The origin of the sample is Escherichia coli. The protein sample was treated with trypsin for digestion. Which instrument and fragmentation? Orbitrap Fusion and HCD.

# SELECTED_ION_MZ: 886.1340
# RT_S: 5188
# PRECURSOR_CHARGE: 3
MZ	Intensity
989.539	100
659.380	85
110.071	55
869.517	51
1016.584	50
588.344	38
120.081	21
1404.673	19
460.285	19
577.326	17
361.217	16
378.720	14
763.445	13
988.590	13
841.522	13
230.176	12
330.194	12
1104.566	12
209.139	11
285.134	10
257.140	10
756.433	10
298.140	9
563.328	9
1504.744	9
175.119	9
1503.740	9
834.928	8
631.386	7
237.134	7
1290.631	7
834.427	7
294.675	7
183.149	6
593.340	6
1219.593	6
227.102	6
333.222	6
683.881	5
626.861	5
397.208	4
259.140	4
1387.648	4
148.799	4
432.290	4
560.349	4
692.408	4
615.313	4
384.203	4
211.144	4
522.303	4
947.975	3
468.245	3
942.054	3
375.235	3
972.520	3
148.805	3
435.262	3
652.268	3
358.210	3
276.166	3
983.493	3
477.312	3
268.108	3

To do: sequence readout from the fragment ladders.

Precursor at m/z 886.1340 and 3+, hence neutral mass 2655.380 Da.

y series, read from the C-terminus, starting from water plus a proton (19.018):
y1 175.119: +156.101 = R
y2 276.166: +101.047 = T
y3 375.235: +99.069 = V
y4 522.303: +147.068 = F
y5 593.340: +71.037 = A
y6 692.408: +99.068 = V
y7 763.445: +71.037 = A
y9 989.539: +226.094 = a mass that would fit E + P
y10 1104.566: +115.027 = D
y11 1219.593: +115.027 = D
y12 1290.631: +71.038 = A
y13 1404.673: +114.042 = N
y14 1503.740: +99.067 = V
From the last y ion to the intact peptide (MH+): 1152.65 = a gap, not read here

Beginning at a proton (1.007), read the b ions from the N-terminus:
b1 361.217: +360.210 = M with the terminal +229.16
b2 460.285: +99.068 = V
b3 588.344: +128.059 = Q
b4 659.380: +71.036 = A
b5 756.433: +97.053 = P
b6 869.517: +113.084 = L/I
b7 1016.584: +147.067 = F

Between the cleavages of b 1016.584 and y 1503.740, by the precursor mass: 137.07 = H

The steps fix (+229.16)-MVQAPLFHVNADD[226.094]AVAFVTR, where a mass stands for residues that they leave open. Read L as L or I.

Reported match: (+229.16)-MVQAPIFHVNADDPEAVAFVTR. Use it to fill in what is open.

The gap of 226.094 is PE, calculated 226.095.
The whole peptide comes to 2655.368 Da, against 2655.380 measured.

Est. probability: 0.99
Peaks accounted for:
m/z 110.071: Imm-H
m/z 120.081: Imm-F
m/z 175.119: y1
m/z 183.149: PI-CO internal
m/z 209.139: HV-CO internal
m/z 211.144: PI internal
m/z 227.102: PE internal
m/z 237.134: HV internal
m/z 257.140: FH-CO internal
m/z 259.140: y2-NH3
m/z 276.166: y2
m/z 285.134: FH internal
m/z 298.140: PEA internal
m/z 358.210: y3-NH3
m/z 361.217: b1
m/z 375.235: y3
m/z 384.203: FHV internal
m/z 397.208: PEAV internal
m/z 432.290: a2
m/z 460.285: b2
m/z 468.245: PEAVA internal
m/z 522.303: y4
m/z 560.349: a3
m/z 577.326: b8++
m/z 588.344: b3
m/z 593.340: y5
m/z 615.313: PEAVAF internal
m/z 626.861: b9++
m/z 659.380: b4
m/z 683.881: b10++
m/z 692.408: y6
m/z 756.433: b5
m/z 763.445: y7
m/z 834.427: b13++
m/z 834.928: b13++ isotope
m/z 841.522: a6
m/z 869.517: b6
m/z 972.520: y9-NH3
m/z 988.590: a7
m/z 989.539: y9
m/z 1016.584: b7
m/z 1104.566: y10
m/z 1219.593: y11
m/z 1290.631: y12
m/z 1387.648: y13-NH3
m/z 1404.673: y13
m/z 1503.740: y14
m/z 1504.744: y14 isotope